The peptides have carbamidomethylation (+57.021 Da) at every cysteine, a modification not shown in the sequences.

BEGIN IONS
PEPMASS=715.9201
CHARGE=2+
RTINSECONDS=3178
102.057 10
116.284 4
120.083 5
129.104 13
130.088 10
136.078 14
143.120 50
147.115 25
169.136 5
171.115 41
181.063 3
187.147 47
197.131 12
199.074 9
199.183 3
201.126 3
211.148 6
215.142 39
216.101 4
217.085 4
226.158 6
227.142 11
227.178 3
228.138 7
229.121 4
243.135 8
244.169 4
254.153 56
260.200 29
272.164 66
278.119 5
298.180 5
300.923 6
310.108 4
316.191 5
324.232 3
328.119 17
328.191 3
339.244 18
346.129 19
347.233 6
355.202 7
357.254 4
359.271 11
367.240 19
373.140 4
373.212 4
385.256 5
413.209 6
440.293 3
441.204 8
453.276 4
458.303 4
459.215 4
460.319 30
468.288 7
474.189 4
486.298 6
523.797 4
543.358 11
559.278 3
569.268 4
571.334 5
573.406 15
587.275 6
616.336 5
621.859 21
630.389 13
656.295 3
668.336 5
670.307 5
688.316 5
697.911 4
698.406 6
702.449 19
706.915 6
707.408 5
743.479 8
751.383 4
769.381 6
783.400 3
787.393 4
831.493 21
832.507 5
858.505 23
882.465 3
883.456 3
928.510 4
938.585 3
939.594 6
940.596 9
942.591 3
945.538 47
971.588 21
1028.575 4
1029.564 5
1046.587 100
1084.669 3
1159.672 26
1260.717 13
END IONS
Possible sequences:
* GLTLTNEEITVLK	99%
Modified residues: none
Calculated mass: 1429.8028 Da
Explained intensity: 68%
Bonds covered: 11 of 12
Protein's organism: Carnobacterium divergens
Stretches of unproven order: G1-L2
Peaks accounted for: 147.115 is y1 | 260.200 is y2 | 359.271 is y3 | 460.319 is y4 | 573.406 is y5 | 702.449 is y6 | 831.493 is y7 | 945.538 is y8 | 1046.587 is y9 | 523.797 is y9(2+) | 1159.672 is y10 | 1260.717 is y11 | 171.115 is b2 | 272.164 is b3 | 486.298 is b5 | 129.104 is y1-18 | 130.088 is y1-17 | 928.510 is y8-17 | 1028.575 is y9-18 | 1029.564 is y9-17 | 571.334 is y10-18(2+) | 621.859 is y11-18(2+) | 254.153 is b3-18 | 367.240 is b4-18 | 468.288 is b5-18 | 143.120 is a2 | 244.169 is a3 | 458.303 is a5 | 706.915 is parent-18(2+) | 707.408 is parent-17(2+) | 187.147 is LT-28 internal | 197.131 is LT-18 internal | 201.126 is TV internal | 215.142 is LT internal | 216.101 is TN internal | 243.135 is EI internal | 298.180 is TLT-18 internal | 316.191 is TLT internal | 373.140 is NEE internal | 474.189 is TNEE internal | 102.057 is Imm-E
Probable co-eluting peptide: ESEILDISPVTVK [z=2] - 217.085 is b2 | 346.129 is b3 | 347.233 is y3 | 459.215 is b4 | 543.358 is y5 | 630.389 is y6 | 743.479 is y7 | 858.505 is y8 | 971.588 is y9 | 1084.669 is y10

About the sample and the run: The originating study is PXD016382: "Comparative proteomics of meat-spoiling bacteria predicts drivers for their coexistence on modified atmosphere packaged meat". Sample conditions: material: bacterial cells; medium: meat simulation medium; time: exponential growth phase. Enzyme: trypsin. The measurements used Q Exactive HF-X as the mass spectrometer and HCD for fragmentation.